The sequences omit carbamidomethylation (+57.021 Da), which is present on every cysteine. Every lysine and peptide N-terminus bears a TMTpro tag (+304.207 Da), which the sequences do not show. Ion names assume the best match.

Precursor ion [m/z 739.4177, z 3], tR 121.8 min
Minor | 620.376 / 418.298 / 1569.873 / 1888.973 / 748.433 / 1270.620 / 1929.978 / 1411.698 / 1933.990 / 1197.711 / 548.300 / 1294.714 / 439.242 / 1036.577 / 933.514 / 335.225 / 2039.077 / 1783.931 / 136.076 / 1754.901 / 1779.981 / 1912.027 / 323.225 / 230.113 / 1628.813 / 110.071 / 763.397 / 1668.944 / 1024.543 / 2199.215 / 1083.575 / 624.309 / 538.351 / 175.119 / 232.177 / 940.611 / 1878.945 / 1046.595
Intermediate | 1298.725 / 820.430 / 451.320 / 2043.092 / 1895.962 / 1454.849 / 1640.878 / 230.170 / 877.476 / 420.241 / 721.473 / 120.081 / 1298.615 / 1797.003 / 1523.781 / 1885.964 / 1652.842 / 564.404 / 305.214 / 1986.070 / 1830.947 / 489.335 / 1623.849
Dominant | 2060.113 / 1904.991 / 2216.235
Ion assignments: {"y1 +K": 451.320, "y2 +L": 564.404, "y7": 1197.711, "y10 +SAV": 1454.849, "y11 +D": 1569.873, "y12 +V": 1668.944, "y13 +Q": 1797.003, "b1 +D": 420.241, "b2 +Q": 548.300, "b9": 1298.615, "b10 +L": 1411.698, "b12 +LQ": 1652.842, "y13-NH3": 1779.981, "a9": 1270.620, "precursor": 2216.235, "whole tag": 305.214}
ID: DQVDSAVQELLQLK with a sodium ion in place of a proton (+21.982 Da); the site is not settled, probable, 90%
Protein match: Bifunctional glutamate/proline--tRNA ligase (Eprs1, Q8CGC7)
Neutral mass: 2215.231 Da

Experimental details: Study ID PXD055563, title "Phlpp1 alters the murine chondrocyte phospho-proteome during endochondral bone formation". The specimen is from Mus musculus. Conditions of this sample: material: chondrocytes; extract: total protein (unenriched); fraction: 05. The protein sample was treated with trypsin for digestion. Data were collected on Orbitrap Fusion Lumos.